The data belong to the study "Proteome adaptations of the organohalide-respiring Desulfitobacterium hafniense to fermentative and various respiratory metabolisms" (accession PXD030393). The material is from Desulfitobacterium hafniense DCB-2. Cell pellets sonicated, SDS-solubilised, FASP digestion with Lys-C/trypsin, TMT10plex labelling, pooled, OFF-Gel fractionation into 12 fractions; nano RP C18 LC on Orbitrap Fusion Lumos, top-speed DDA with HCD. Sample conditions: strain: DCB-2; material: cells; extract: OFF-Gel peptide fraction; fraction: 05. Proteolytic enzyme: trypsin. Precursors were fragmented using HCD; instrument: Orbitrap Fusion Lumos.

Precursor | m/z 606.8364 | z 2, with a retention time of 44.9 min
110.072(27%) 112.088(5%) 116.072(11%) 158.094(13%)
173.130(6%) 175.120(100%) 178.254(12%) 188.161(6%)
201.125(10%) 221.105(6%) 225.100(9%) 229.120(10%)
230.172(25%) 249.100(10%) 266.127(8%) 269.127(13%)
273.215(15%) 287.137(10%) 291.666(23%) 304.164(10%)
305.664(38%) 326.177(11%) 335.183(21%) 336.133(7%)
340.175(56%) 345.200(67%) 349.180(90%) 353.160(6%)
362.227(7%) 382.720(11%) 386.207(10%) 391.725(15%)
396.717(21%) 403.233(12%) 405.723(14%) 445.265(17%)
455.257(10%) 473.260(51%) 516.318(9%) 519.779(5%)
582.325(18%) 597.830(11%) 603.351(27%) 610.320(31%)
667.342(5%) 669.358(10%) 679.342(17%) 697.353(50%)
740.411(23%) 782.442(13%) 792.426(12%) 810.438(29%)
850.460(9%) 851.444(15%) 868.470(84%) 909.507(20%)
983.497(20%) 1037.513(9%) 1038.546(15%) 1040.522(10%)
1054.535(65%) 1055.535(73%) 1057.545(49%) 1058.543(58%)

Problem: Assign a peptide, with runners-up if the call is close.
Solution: [TMT6plex]-DQHSIVER
Probability correct: 99%

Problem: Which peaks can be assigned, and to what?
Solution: 110.072 -> imm(H); 112.088 -> imm(R-NH3); 158.094 -> y1-NH3; 173.130 -> internal-SI-CO; 175.120 -> y1; 201.125 -> internal-SI; 225.100 -> internal-HS; 229.120 -> internal-VE; 230.172 -> intact tag; 266.127 -> internal-QH; 287.137 -> y2-NH3; 304.164 -> y2; 340.175 -> b4-H2O²⁺; 345.200 -> b1; 349.180 -> b4²⁺; 353.160 -> internal-QHS; 386.207 -> y3-NH3; 396.717 -> b5-H2O²⁺; 403.233 -> y3; 405.723 -> b5²⁺; 445.265 -> a2; 455.257 -> b6²⁺; 473.260 -> b2; 516.318 -> y4; 519.779 -> b7²⁺; 582.325 -> a3; 597.830 -> precursor-H2O²⁺; 603.351 -> y5; 610.320 -> b3; 669.358 -> a4; 679.342 -> b4-H2O; 697.353 -> b4; 740.411 -> y6; 782.442 -> a5; 792.426 -> b5-H2O; 810.438 -> b5; 850.460 -> y7-H2O; 851.444 -> y7-NH3; 868.470 -> y7; 909.507 -> b6; 1038.546 -> b7